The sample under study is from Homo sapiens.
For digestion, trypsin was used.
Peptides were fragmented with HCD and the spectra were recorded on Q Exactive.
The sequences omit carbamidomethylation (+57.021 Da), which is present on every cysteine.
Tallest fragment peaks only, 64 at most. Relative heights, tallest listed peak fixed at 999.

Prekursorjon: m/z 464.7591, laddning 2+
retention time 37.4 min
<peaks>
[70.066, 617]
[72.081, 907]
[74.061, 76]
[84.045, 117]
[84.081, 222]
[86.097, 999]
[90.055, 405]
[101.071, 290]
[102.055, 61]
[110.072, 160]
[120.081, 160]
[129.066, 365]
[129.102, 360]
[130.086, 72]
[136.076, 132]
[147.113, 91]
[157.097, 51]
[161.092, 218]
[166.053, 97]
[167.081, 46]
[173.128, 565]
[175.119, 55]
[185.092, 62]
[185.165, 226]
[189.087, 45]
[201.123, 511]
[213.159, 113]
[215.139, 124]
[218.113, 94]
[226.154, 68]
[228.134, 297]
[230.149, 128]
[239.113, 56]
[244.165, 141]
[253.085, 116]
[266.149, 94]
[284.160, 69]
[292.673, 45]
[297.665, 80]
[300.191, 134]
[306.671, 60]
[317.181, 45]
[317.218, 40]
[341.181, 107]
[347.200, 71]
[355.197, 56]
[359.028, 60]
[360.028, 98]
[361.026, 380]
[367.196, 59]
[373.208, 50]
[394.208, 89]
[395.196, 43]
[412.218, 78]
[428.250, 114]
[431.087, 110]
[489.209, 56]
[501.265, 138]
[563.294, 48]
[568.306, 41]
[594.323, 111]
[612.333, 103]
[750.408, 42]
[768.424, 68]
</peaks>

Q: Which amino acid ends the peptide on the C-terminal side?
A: A, that is, alanine.

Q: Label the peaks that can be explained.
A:
| m/z | ion |
|---|---|
| 90.06 | y1 |
| 161.09 | y2 |
| 218.11 | y3 |
| 317.18 | y4 |
| 501.27 | y6 |
| 201.12 | b2 |
| 300.19 | b3 |
| 428.25 | b4 |
| 612.33 | b6 |
| 768.42 | b8 |
| 594.32 | b6-H2O |
| 750.41 | b8-H2O |
| 74.06 | a1 |
| 173.13 | a2 |
| 228.13 | int. VGA |
| 266.15 | int. PSV-H2O |
| 284.16 | int. PSV |
| 341.18 | int. PSVG |
| 412.22 | int. VQPS |
| 70.07 | immonium P |
| 72.08 | immonium V |
| 84.05 | immonium Q-NH3 |
| 101.07 | immonium Q |

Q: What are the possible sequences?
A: TVVQPSVGAA - very strong, 99%

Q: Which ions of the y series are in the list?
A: y1, y2, y3, y4 and y6.

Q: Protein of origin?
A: Alpha-2-HS-glycoprotein (AHSG, P02765), residues 341 to 350.